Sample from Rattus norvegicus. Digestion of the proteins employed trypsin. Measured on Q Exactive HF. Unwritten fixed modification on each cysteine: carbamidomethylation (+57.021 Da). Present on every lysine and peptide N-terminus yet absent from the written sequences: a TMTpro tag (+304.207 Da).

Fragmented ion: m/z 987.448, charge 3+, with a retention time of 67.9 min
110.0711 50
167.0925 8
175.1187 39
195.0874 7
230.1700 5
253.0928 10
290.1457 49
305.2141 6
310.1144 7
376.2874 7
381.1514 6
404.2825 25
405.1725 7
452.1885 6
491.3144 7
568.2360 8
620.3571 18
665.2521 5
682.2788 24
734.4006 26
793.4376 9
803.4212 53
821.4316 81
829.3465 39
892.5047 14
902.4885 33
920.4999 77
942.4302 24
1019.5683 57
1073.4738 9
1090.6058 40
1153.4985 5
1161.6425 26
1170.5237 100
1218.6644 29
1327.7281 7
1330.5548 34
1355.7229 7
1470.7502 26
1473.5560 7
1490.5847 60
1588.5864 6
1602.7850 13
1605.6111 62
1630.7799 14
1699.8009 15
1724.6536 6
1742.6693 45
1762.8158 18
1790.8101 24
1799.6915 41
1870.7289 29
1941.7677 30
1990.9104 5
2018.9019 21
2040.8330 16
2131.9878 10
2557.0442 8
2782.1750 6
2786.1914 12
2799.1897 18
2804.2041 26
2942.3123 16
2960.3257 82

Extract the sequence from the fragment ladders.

The neutral mass calculated from the precursor m/z 987.448 and charge 3+ is 2959.322 Da.

Stepping through the y ions from the C-terminus, beginning from water plus a proton (19.018):
y1 175.1187: +156.1009 = R
y2 290.1457: +115.0270 = D
y3 405.1725: +115.0268 = D
y4 568.2360: +163.0635 = Y
y5 682.2788: +114.0428 = N
y6 829.3465: +147.0677 = F
y7 942.4302: +113.0837 = L/I
y8 1073.4738: +131.0436 = M
y9 1170.5237: +97.0499 = P
y10 1330.5548: +160.0311 = C(+57.02)
y11 1490.5847: +160.0299 = C(+57.02)
y12 1605.6111: +115.0264 = D
y13 1742.6693: +137.0582 = H
y14 1799.6915: +57.0222 = G
y15 1870.7289: +71.0374 = A
y16 1941.7677: +71.0388 = A
y17 2040.8330: +99.0653 = V
y? 2557.0442: +516.2112 = a gap (residues unknown)
Last y ion to whole peptide (MH+): 403.29 = V with the terminal +304.21

b-ion ladder, read starting at the N-terminus, from a single proton (1.007):
b1 404.2825: +403.2752 = V with the terminal +304.21
b2 491.3144: +87.0319 = S
b3 620.3571: +129.0427 = E
b4 734.4006: +114.0435 = N
b5 821.4316: +87.0310 = S
b6 920.4999: +99.0683 = V
b7 1019.5683: +99.0684 = V
b8 1090.6058: +71.0375 = A
b9 1161.6425: +71.0367 = A
b10 1218.6644: +57.0219 = G
b11 1355.7229: +137.0585 = H
b12 1470.7502: +115.0273 = D
b13 1630.7799: +160.0297 = C(+57.02)
b14 1790.8101: +160.0302 = C(+57.02)
b16 2018.9019: +228.0918 = perhaps D + L/I, or E + V, or M + P, or N + N (order unknown)
b17 2131.9878: +113.0859 = L/I

Assigned peptide VSENSVVAAGHDCCPMLFNYDDR, theoretical mass 2959.322 Da. Note that the steps do not separate L from I.

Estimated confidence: 0.99
Peak labels: 110.0711 = imm(H), 167.0925 = int GH-CO, 175.1187 = y1, 195.0874 = int GH, 253.0928 = int HD, 290.1457 = y2, 305.2141 = cleaved tag, 310.1144 = int GHD, 376.2874 = a1, 381.1514 = int AGHD, 404.2825 = b1, 405.1725 = y3, 491.3144 = b2, 568.2360 = y4, 620.3571 = b3, 665.2521 = y5-NH3, 682.2788 = y5, 734.4006 = b4, 793.4376 = a5, 803.4212 = b5-H2O, 821.4316 = b5, 829.3465 = y6, 892.5047 = a6, 902.4885 = b6-H2O, 920.4999 = b6, 942.4302 = y7, 1019.5683 = b7, 1073.4738 = y8, 1090.6058 = b8, 1153.4985 = y9-NH3, 1161.6425 = b9, 1170.5237 = y9, 1218.6644 = b10, 1327.7281 = a11, 1330.5548 = y10, 1355.7229 = b11, 1470.7502 = b12, 1473.5560 = y11-NH3, 1490.5847 = y11, 1588.5864 = y12-NH3, 1602.7850 = a13, 1605.6111 = y12, 1630.7799 = b13, 1724.6536 = y13-H2O, 1742.6693 = y13, 1762.8158 = a14, 1790.8101 = b14, 1799.6915 = y14, 1870.7289 = y15, 1941.7677 = y16, 1990.9104 = a16, 2018.9019 = b16, 2040.8330 = y17, 2131.9878 = b17, 2557.0442 = y22, 2960.3257 = p